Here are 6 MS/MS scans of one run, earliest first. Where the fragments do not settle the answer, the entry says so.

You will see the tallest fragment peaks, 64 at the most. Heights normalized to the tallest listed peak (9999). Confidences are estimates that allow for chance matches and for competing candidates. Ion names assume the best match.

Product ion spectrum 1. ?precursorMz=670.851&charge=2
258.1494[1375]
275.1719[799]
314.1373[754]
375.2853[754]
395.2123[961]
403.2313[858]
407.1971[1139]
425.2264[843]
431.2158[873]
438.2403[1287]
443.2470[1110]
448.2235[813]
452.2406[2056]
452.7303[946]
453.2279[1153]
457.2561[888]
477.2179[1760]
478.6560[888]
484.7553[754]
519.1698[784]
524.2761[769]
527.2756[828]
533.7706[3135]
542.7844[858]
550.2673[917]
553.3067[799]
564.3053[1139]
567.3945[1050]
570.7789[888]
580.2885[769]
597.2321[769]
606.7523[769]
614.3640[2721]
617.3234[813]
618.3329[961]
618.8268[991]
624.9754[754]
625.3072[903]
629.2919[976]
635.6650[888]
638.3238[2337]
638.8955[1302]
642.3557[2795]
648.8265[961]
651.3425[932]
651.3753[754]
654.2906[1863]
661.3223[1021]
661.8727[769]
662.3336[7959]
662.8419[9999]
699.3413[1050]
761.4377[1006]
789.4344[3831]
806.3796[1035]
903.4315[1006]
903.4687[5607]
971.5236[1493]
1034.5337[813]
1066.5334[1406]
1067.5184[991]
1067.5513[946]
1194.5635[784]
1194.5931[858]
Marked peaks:
662.3336	precursor-NH3 2+
903.4687	b7
789.4344	b6
533.7706	b8 2+
642.3557	b5
614.3640	a5
452.2406	b7 2+
1066.5334	b8
258.1494	y2-NH3
438.2403	y3
699.3413	y5
395.2123	b6 2+
1194.5931	b9
275.1719	y2
Plausible peptides:
1. [Carbamidomethyl]-LRDSLFNYQK (doubtful, 20%)
2. LRD[Carbamidomethyl]SLFNYQK (doubtful, 5%)
Same sequence; the site is what is uncertain.

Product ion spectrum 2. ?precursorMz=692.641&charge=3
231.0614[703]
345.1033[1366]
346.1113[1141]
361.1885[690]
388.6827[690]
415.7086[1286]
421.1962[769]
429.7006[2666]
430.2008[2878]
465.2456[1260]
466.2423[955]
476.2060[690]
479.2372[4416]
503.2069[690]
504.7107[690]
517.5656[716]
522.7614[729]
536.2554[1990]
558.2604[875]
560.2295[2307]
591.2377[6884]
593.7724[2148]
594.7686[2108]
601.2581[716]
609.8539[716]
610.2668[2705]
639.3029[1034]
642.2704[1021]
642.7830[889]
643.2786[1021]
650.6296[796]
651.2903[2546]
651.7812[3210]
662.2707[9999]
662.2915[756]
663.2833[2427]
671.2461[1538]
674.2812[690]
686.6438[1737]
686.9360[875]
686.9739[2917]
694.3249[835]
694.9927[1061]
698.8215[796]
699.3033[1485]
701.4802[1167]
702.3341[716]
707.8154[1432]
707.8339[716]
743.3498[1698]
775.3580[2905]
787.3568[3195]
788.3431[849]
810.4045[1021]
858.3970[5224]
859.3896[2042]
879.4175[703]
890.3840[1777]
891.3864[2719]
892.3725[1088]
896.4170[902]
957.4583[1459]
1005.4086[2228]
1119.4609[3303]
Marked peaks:
662.2707	y6
591.2377	y5
858.3970	b8
479.2372	b9 2+
1119.4609	y10
787.3568	b7
686.9739	precursor-NH3 3+
775.3580	y7
430.2008	b8 2+ isotope
429.7006	b8 2+
651.2903	b12 2+
560.2295	y10 2+
1005.4086	y9
593.7724	b11 2+
536.2554	b10 2+
890.3840	y8
686.6438	precursor-H2O 3+
743.3498	b14 2+
699.3033	b13-NH3 2+
957.4583	b9
345.1033	int NDD
642.2704	b12-H2O 2+
643.2786	b12-NH3 2+ isotope
642.7830	b12-NH3 2+
698.8215	b13-H2O 2+
421.1962	b8-NH3 2+
601.2581	y11-NH3 2+
707.8339	b13 2+
231.0614	int DD
361.1885	y3
476.2060	y4
503.2069	y9 2+
674.2812	b6
Plausible peptides:
1. GDRSEELAVNDDLADS[Formyl]DAR (fairly confident, 85%)
PTMs: formylation on S16
Chemical formula: C81H130N26O38
Backbone bonds with an ion: 11 of 18
Residues whose order the peaks leave open: G1-E6, D17-R19

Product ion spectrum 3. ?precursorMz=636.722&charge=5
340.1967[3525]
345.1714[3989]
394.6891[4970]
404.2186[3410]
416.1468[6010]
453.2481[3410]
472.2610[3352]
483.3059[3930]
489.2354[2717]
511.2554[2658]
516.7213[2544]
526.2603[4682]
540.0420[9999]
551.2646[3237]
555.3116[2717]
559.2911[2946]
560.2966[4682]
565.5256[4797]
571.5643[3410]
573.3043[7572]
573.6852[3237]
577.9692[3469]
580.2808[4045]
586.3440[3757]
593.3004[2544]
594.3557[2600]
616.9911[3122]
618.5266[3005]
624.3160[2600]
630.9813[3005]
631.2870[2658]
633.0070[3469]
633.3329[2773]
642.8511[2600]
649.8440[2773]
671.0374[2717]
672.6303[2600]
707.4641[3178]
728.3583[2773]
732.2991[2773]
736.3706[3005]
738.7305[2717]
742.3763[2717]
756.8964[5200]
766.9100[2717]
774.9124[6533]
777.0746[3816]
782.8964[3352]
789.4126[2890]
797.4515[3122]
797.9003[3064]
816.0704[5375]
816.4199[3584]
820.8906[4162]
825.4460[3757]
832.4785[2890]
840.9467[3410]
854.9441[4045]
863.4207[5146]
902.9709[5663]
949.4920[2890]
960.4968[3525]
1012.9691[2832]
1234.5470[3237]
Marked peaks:
573.3043	b5
777.0746	y20 3+
960.4968	y8
472.2610	b4
736.3706	b6
949.4920	y16 2+
633.3329	y16 3+
671.0374	y17 3+
742.3763	y13-NH3 2+
642.8511	y11 2+
Plausible peptides:
1. KM[Oxidation]PVTYDNGFLFIHTDKPVYTPHQ[Deamidated]SVK (doubtful, 30%)

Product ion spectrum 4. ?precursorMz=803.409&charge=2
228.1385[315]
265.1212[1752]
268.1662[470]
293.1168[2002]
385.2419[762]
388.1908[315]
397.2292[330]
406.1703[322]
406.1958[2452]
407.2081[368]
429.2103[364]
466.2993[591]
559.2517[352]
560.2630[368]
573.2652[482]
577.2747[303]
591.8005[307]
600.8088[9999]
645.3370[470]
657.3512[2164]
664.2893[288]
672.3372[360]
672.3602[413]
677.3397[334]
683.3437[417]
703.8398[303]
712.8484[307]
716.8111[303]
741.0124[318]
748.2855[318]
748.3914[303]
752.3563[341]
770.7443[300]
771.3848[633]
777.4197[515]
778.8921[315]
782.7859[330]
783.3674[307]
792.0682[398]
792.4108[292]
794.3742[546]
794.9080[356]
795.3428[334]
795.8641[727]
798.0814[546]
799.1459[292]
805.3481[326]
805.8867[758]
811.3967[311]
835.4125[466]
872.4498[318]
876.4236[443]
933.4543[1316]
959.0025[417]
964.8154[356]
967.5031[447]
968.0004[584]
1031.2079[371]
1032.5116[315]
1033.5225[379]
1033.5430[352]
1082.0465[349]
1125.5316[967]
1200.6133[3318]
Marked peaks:
573.2652	b5
835.4125	y9
672.3372	b6
794.9080	precursor-NH3 2+
1033.5430	y11
677.3397	y7
872.4498	b8
Plausible peptides:
1. LGEW[Oxidation]AVVTGSTDGIGK (doubtful, 35%)

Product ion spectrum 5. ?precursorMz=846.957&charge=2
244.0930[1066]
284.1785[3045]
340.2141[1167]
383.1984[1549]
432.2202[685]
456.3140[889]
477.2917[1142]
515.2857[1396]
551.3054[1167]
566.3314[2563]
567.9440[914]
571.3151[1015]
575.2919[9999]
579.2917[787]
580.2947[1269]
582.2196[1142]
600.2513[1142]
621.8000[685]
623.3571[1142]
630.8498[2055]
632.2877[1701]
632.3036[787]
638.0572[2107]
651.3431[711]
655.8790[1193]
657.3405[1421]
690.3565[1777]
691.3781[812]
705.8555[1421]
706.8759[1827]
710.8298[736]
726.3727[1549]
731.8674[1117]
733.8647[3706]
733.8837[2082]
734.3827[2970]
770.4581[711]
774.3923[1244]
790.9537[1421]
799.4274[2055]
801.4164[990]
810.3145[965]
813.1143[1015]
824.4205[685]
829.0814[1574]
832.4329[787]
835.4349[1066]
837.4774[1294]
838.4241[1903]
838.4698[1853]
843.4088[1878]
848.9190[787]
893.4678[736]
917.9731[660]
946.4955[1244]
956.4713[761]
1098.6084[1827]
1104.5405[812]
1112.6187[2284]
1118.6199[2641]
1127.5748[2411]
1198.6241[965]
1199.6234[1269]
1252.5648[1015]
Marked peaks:
575.2919	y4
733.8647	y14 2+
1118.6199	b12
566.3314	b6
1127.5748	y10
1199.6234	y11 isotope
623.3571	b7
835.4349	b9
1198.6241	y11
956.4713	y8-NH3
Plausible peptides:
1. LLGPNAGPDGLIPW[Oxidation]TR (doubtful, 35%)

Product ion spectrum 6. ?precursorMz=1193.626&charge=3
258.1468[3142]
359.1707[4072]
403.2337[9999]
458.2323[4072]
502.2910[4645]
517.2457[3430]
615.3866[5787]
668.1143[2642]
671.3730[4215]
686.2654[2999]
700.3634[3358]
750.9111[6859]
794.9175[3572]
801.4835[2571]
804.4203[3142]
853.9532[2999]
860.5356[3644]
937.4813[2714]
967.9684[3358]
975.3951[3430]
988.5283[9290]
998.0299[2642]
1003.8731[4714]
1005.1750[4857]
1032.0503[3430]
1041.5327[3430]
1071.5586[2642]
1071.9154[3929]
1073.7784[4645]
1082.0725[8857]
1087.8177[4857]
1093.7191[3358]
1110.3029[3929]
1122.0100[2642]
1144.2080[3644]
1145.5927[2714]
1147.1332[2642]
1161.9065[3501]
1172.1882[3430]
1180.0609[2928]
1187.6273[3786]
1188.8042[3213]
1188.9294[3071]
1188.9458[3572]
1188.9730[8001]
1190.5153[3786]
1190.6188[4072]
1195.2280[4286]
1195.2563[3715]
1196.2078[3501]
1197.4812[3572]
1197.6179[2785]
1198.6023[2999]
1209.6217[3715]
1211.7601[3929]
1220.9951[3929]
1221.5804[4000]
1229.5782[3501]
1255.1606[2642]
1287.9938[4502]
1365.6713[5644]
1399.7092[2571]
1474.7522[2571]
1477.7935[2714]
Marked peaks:
403.2337	y3
615.3866	y5
502.2910	y4
359.1707	b3
458.2323	b4
1187.6273	precursor-H2O 3+
700.3634	y13 2+
258.1468	y2-NH3
1197.6179	b11
801.4835	y7
1399.7092	y13
Plausible peptides:
1. GVW[Oxidation]VNGLQVDLPAEVLTSVSVSQNPDGSVLVQQK (tentative, 40%)

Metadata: Sample species: Bos taurus. Proteins were digested with trypsin. Instrument = timsTOF Pro.